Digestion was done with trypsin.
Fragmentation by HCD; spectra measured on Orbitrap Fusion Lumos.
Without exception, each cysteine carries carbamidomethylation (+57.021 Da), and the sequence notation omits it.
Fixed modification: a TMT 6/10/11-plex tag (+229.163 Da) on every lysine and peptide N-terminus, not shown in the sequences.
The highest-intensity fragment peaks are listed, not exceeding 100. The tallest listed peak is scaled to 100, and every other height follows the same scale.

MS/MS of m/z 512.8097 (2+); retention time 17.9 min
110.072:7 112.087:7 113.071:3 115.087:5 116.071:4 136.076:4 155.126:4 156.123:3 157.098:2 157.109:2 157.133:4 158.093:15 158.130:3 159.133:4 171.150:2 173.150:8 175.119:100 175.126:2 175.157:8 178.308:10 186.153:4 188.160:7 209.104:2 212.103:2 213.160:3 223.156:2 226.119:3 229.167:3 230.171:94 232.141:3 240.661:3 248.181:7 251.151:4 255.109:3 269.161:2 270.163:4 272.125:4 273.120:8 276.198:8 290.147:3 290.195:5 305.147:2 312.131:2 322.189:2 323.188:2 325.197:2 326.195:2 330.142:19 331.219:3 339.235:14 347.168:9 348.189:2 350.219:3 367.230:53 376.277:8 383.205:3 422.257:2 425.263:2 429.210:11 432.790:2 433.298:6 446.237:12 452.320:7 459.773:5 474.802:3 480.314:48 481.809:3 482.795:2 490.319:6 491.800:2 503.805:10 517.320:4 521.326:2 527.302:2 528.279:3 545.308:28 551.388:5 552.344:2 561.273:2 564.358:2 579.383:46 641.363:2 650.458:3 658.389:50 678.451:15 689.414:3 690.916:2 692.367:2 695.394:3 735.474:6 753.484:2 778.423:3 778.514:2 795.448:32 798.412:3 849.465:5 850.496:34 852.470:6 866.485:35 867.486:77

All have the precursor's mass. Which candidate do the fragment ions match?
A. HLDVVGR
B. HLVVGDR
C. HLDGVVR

It's B: HLVVGDR. Matched b and y ions by option: 7 for A, 12 for B and 6 for C.

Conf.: secure
Labelled peaks: y1 175.119; whole tag 230.171; b1 367.230; y6 658.389; b2 480.314; b3 579.383; b6 850.496; y5 545.308; y3-17 330.142; y1-17 158.093; b4 678.451; a1 339.235; y4 446.237; y4-17 429.210; precursor-18^2 503.805; y3 347.168; y2-17 273.120; a2 452.320; imm. R-17 112.087; imm. H 110.072; b5 735.474; a3 551.388; VGD internal 272.125; LV internal 213.160; y5-17 528.279; a4 650.458; y2 290.147; y6-17 641.363; y1-18 157.109; VG internal 157.098